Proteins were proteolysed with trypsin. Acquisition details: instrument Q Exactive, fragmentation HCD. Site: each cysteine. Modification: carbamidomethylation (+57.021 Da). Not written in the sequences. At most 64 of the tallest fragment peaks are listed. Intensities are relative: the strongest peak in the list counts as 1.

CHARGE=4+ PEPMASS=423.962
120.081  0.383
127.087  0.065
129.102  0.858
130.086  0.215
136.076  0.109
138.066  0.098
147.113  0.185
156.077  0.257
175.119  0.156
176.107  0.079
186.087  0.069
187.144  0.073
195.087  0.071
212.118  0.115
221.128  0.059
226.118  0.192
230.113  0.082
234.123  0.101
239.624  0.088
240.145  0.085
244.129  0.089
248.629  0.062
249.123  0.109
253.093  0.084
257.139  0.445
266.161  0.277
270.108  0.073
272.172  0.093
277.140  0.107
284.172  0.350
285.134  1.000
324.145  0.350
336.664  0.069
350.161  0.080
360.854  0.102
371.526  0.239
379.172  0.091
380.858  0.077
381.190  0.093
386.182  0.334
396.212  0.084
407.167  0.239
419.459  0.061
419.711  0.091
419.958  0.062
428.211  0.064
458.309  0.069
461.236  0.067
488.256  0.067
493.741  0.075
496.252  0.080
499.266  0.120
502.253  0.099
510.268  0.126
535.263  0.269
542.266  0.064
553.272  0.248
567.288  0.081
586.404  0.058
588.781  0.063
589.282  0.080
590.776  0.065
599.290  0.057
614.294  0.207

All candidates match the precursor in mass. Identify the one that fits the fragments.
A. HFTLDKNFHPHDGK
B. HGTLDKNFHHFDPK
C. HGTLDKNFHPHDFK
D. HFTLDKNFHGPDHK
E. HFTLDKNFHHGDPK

D, peptide HFTLDKNFHGPDHK.

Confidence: 99%
Interpreted peaks: 120.081 -> imm F, 129.102 -> y1-18, 130.086 -> y1-17, 147.113 -> y1, 195.087 -> int. HG, 221.128 -> int. FT-28, 239.624 -> y4-18^2, 244.129 -> int. DK, 248.629 -> y4^2, 249.123 -> int. FT, 253.093 -> int. DH, 257.139 -> a2, 266.161 -> y2-18, 270.108 -> int. GPD, 277.140 -> y5^2, 284.172 -> y2, 285.134 -> b2, 336.664 -> y6-18^2, 380.858 -> b9^3, 381.190 -> y3-18, 386.182 -> b3, 407.167 -> int. HGPD, 419.459 -> precursor-18^4, 419.711 -> precursor-18^4 iso1, 419.958 -> precursor-18^4 iso2, 493.741 -> b8-17^2, 496.252 -> y4, 499.266 -> b4, 502.253 -> b8^2, 535.263 -> y5-18, 553.272 -> y5, 588.781 -> y10-18^2, 589.282 -> y10-18^2 iso1, 590.776 -> b10-17^2, 599.290 -> b10^2, 614.294 -> b5